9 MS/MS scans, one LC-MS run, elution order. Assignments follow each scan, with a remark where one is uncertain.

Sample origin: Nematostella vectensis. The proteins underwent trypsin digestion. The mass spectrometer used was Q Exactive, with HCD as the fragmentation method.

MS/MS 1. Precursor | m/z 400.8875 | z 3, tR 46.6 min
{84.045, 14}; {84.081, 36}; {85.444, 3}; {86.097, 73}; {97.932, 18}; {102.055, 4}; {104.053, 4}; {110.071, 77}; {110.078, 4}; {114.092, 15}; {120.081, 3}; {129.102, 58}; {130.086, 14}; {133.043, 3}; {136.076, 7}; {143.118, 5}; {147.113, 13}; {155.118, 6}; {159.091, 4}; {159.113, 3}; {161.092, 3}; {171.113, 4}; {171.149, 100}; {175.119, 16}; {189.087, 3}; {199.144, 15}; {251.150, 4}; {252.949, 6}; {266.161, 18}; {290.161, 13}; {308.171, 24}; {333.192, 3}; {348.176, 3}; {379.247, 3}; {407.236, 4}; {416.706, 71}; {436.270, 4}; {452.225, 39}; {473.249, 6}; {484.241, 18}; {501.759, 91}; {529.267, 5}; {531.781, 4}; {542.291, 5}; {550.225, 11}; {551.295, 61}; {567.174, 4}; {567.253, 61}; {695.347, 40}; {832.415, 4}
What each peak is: 171.149 = a2, 501.759 = y9++, 110.071 = immonium H, 86.097 = immonium L/I, 416.706 = y7++, 551.295 = y10++, 567.253 = y5, 695.347 = y6, 452.225 = y4, 84.081 = immonium K-NH3, 308.171 = internal-GLH, 266.161 = internal-HK, 175.119 = y1, 199.144 = b2, 550.225 = y5-NH3, 136.076 = immonium Y, 473.249 = y8++, 143.118 = internal-GL-CO, 251.150 = internal-LH, 171.113 = internal-GL, 436.270 = internal-GLHK, 348.176 = y6++, 379.247 = internal-LHK
Sequence: VVGLHKN[+0.9840]GYGR (very high, 99%)
Molecular formula: C53H85N17O15
Share of listed intensity explained: 76%

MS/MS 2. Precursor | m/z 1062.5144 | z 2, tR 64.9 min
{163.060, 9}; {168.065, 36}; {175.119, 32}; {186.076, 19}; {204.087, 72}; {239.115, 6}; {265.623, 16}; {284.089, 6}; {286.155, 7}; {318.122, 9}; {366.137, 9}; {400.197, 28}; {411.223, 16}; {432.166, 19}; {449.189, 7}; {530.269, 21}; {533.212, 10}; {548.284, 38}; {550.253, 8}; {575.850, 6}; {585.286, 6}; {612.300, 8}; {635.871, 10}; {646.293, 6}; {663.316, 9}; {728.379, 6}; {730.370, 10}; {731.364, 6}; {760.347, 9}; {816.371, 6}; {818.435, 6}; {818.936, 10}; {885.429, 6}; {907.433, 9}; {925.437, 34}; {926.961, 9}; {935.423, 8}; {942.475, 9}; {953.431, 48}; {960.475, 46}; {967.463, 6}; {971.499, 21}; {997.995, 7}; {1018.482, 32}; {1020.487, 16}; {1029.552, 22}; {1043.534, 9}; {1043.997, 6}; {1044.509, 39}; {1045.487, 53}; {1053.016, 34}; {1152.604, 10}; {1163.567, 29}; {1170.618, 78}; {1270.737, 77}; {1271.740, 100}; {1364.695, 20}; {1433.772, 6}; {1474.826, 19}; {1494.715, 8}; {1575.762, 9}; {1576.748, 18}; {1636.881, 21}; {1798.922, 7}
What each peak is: 1170.618 = y10, 953.431 = b10, 960.475 = y8, 548.284 = y4, 925.437 = a10, 1053.016 = precursor-H2O++, 1163.567 = b12, 530.269 = y4-H2O, 1364.695 = y12, 411.223 = y3, 1152.604 = y10-H2O, 1575.762 = b16, 942.475 = y8-H2O, 663.316 = y5, 907.433 = b18++, 612.300 = b7-H2O, 935.423 = b10-H2O, 816.371 = b9, 646.293 = y5-NH3
Sequence: AAETGSLEGHPLPSIDHTYK with an M+1 precursor (high, 90%)
Molecular formula: C93H143N25O32
Share of listed intensity explained: 34%
Source protein: Aldehyde dehydrogenase domain-containing protein (NEMVEDRAFT_v1g235302, A7SDD6)
Species: Nematostella vectensis

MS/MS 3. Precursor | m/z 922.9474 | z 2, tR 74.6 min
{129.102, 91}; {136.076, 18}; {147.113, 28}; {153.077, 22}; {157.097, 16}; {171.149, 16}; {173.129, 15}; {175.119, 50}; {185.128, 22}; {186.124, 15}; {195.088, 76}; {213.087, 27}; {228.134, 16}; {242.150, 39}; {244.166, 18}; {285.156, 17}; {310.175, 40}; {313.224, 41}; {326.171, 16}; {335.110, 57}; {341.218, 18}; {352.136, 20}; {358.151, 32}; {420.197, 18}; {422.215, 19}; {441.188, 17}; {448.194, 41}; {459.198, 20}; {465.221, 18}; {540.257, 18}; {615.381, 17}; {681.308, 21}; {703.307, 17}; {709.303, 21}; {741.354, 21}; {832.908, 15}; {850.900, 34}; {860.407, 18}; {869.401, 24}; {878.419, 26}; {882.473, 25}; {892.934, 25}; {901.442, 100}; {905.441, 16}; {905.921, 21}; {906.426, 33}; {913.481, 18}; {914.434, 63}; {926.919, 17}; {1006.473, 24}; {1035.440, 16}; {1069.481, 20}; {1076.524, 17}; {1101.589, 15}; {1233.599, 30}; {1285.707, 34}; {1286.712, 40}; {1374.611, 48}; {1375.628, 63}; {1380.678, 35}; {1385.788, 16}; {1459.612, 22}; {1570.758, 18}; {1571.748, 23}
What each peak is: 129.102 = y1-H2O, 914.434 = precursor-NH3++, 335.110 = b3-NH3, 448.194 = b4-NH3, 310.175 = y2, 1380.678 = y11, 1233.599 = y10, 147.113 = y1, 878.419 = y7, 1006.473 = y8, 153.077 = a1, 741.354 = y6, 709.303 = b6-NH3, 352.136 = b3, 465.221 = b4, 860.407 = y7-H2O, 136.076 = immonium Y, 285.156 = internal-GNL, 703.307 = b12-NH3++, 832.908 = y14++
Sequence: [+43.0058]-HGNLFNIQHC[+57.0215]GTIYK (low, 60%)

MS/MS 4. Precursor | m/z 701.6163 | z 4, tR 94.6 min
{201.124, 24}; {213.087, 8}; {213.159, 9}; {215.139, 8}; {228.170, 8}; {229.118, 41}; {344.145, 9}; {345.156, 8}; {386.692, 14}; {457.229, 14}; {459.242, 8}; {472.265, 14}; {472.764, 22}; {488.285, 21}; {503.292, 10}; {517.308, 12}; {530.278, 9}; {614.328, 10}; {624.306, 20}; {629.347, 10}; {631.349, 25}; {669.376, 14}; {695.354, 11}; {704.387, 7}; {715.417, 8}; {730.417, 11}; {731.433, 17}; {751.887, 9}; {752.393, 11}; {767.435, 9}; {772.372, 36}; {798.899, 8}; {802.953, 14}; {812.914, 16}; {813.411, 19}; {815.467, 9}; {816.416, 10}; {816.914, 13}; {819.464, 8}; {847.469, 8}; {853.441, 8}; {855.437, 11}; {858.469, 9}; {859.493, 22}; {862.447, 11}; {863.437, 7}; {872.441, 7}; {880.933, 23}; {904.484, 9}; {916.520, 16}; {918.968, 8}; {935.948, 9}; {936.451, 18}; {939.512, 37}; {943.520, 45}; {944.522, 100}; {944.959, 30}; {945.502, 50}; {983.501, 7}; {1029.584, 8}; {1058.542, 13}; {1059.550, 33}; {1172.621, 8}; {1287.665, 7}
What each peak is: 772.372 = y6, 813.411 = y13++ M+1, 812.914 = y13++, 386.692 = y6++, 862.447 = y14++, 1172.621 = b21++, 459.242 = y3, 918.968 = y15++, 853.441 = y7-H2O
Sequence: AWNNQGPVVIVPTKYYTVPTDHFR with an M+1 precursor (low, 55%)

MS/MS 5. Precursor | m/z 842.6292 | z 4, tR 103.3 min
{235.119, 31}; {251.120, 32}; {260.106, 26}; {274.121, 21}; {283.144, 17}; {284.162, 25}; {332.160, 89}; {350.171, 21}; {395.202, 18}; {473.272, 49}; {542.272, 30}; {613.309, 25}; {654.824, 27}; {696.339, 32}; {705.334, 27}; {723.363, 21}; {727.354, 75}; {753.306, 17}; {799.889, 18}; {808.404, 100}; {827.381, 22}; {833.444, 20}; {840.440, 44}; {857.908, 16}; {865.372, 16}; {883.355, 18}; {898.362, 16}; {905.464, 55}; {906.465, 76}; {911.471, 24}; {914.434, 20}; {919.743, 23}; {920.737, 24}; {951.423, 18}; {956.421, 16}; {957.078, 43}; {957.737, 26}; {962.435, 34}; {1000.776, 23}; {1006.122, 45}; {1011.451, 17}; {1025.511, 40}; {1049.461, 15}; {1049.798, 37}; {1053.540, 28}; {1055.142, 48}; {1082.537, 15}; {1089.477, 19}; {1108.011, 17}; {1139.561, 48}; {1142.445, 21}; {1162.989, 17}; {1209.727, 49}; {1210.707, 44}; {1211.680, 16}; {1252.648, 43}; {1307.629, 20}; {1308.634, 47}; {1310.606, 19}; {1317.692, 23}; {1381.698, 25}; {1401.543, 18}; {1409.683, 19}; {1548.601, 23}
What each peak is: 808.404 = y14++, 332.160 = b3-H2O, 727.354 = y6, 1139.561 = y10, 1055.142 = y27+++, 1006.122 = y26+++, 840.440 = y7, 1252.648 = y11, 1025.511 = y9, 962.435 = y25+++, 542.272 = y4, 705.334 = internal-PHELNN, 1381.698 = y12, 613.309 = y5, 911.471 = y8, 919.743 = y24+++, 350.171 = b3, 799.889 = y14-NH3++, 395.202 = y3
Sequence: TTFMQYDSDRSGTMEPHELNNALNAFGYR with an M+2 precursor (high, 95%)
Molecular formula: C144H213N41O49S2
Share of listed intensity explained: 40%
Source protein: EF-hand domain-containing protein (NEMVEDRAFT_v1g81972, A7RI54)
Species: Nematostella vectensis

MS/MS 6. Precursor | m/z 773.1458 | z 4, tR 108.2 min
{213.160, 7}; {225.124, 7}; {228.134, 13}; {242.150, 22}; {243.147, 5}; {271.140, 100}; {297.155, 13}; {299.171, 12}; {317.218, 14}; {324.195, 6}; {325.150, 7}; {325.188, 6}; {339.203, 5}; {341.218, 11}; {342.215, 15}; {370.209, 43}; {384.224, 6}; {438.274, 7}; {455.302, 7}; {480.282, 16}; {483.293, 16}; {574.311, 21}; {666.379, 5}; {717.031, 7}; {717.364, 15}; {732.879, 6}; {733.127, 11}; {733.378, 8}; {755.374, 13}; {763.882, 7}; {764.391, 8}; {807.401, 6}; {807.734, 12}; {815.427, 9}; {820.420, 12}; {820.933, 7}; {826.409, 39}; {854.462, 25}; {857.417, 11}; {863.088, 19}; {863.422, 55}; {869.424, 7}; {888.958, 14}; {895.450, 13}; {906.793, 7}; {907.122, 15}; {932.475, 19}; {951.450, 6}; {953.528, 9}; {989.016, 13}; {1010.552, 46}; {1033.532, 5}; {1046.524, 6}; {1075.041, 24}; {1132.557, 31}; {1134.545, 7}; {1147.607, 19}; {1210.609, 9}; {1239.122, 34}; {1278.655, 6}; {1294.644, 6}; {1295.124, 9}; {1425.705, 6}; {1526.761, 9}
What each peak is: 271.140 = b3, 1010.552 = y10, 370.209 = b4, 826.409 = y24+++, 1239.122 = y24++, 1132.557 = y21++, 854.462 = y8, 1075.041 = y20++, 242.150 = internal-LQ, 574.311 = y11++, 1147.607 = y11, 932.475 = y17++, 480.282 = y4, 483.293 = b5, 907.122 = y26+++ M+1, 717.364 = y20+++ M+1, 342.215 = a4, 317.218 = y3, 888.958 = y16++, 228.134 = internal-QV, 755.374 = y21+++, 989.016 = y18++, 807.734 = y23+++ M+1, 820.420 = y15++, 299.171 = internal-AQV, 341.218 = internal-QVL, 1526.761 = y14, 953.528 = y9, 1210.609 = y23++, 717.031 = y20+++, 213.160 = internal-VL, 763.882 = y14++, 906.793 = y26+++, 807.401 = y23+++, 1294.644 = b14-NH3, 1278.655 = y12, 1046.524 = y19++, 384.224 = y7++, 1425.705 = y13, 666.379 = y6, 243.147 = a3
Sequence: AAQVLQGGVDGDLSHLTFMHGVSTSVYGLK with an M+2 precursor (very high, 98%)
Molecular formula: C136H215N37O43S
Share of listed intensity explained: 75%
Source protein: Aminomethyltransferase (NEMVEDRAFT_v1g137645, A7SY95)
Species: Nematostella vectensis

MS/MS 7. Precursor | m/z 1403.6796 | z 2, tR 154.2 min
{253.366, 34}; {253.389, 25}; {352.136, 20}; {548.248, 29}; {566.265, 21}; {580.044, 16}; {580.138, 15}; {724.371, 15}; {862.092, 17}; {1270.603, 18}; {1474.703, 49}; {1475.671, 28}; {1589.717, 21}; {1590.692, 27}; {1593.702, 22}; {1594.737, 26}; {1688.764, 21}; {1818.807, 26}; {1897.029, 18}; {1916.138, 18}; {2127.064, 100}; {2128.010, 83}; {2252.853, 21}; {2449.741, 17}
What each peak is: 2128.010 = y18, 1475.671 = y12, 1590.692 = y13, 1818.807 = y15, 566.265 = b5, 352.136 = internal-MGY
Sequence: TIMGYLPVLEVDGIQ[+0.9840]YC[+57.0215]ESMAIFR (moderate, 70%)

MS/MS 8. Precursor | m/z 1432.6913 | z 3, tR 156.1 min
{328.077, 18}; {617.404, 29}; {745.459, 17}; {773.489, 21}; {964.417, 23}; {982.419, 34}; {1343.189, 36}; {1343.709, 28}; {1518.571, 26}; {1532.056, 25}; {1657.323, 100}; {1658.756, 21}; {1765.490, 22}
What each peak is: 1657.323 = y29++, 1343.189 = y23++, 982.419 = b9, 617.404 = y5, 964.417 = b9-H2O, 773.489 = y7
Sequence: FGYTDDPSVPDDSITPTFAASVFYVENERWDGVPFILK with an M+1 precursor (low, 60%)

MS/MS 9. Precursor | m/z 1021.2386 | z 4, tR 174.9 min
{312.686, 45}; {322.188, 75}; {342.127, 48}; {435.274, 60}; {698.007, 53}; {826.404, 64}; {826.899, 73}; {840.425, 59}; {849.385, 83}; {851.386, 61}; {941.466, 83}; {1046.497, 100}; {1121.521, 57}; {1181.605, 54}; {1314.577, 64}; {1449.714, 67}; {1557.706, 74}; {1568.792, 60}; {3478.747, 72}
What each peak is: 1046.497 = b18-H2O++, 941.466 = y7, 322.188 = b3, 826.899 = b14++ M+1, 1449.714 = b12, 1314.577 = y10, 826.404 = b14++, 435.274 = y3, 840.425 = y6
Sequence: LHAYDQHLNMILSDVEETITTVEIDEETFEELFR with an M+2 precursor (very low, 30%) or LHAYDQHLN[+0.9840]MILSDVEETITTVEIDEETFEELFR with an M+1 precursor (very low, 25%) or LHAYDQ[+0.9840]HLNMILSDVEETITTVEIDEETFEELFR with an M+1 precursor (very low, 5%)